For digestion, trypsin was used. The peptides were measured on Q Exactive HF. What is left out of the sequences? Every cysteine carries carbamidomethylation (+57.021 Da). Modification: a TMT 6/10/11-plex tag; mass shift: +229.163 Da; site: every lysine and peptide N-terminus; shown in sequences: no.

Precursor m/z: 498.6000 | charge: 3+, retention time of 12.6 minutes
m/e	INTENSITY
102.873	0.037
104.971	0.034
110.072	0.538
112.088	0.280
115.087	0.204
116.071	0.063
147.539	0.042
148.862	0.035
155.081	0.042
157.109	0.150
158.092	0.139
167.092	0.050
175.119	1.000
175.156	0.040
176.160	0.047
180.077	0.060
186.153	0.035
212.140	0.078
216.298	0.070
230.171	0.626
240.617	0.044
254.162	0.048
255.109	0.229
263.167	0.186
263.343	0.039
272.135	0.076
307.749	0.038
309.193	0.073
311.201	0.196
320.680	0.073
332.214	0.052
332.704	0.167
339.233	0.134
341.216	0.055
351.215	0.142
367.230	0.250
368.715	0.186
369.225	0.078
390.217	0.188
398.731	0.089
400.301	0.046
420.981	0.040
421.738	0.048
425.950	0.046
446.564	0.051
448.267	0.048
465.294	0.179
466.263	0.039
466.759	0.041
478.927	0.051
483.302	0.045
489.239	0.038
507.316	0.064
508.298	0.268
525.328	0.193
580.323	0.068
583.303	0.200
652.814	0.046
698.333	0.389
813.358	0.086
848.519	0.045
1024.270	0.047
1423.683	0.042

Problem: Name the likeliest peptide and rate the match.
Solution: HTDDDRPPRR
Confidence in the match: 0.99

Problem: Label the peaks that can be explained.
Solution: 110.07 H immonium | 112.09 R-17 immonium | 157.11 y1-18 | 158.09 y1-17 | 175.12 y1 | 230.17 whole tag | 254.16 internal RP | 263.17 y4^2 | 272.14 internal DR | 332.70 y5-17^2 | 339.23 a1 | 341.22 y5^2 | 351.22 internal RPP | 367.23 b1 | 390.22 y6-17^2 | 398.73 y6^2 | 507.32 y4-18 | 508.30 y4-17 | 525.33 y4 | 583.30 b3 | 698.33 b4 | 813.36 b5

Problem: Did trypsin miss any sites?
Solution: 1, C-terminal to R9.

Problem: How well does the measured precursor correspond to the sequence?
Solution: The error is +5.6 ppm relative to the theoretical m/z of 498.5972.

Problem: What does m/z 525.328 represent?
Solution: That's y4 at m/z 525.328, in other words the last 4 residues (PPRR), charge 1+.